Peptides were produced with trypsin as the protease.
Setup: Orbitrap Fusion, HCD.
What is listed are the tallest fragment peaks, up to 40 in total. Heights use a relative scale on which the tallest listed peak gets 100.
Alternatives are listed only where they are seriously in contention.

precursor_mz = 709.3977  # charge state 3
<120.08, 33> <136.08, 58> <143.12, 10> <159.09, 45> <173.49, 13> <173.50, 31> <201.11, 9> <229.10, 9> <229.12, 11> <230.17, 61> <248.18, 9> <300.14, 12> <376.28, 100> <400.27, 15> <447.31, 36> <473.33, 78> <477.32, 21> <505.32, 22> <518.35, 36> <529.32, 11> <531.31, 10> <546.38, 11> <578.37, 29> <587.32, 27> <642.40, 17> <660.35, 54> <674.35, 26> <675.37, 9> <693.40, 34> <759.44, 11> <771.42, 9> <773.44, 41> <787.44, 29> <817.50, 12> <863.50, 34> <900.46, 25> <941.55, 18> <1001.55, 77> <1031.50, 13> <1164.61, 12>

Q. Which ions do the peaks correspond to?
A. Imm-F = 120.08, Imm-Y = 136.08, int LD = 229.12, cleaved tag = 230.17, y1 = 376.28, y2 = 477.32, b3 = 531.31, y3 = 578.37, b4 = 660.35, y4 = 693.40, b5 = 773.44, y6 = 863.50, b7 = 1001.55, b8 = 1164.61

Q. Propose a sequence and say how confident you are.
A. [+229.1629]-GPFELLDYVGLDTTK[+229.1629] - 99%

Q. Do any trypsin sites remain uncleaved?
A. No, none.

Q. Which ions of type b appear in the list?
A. b3, b4, b5, b7 and b8.

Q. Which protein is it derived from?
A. Hydroxyacyl-coenzyme A dehydrogenase, mitochondrial (HADH, P00348), residues 257 to 271.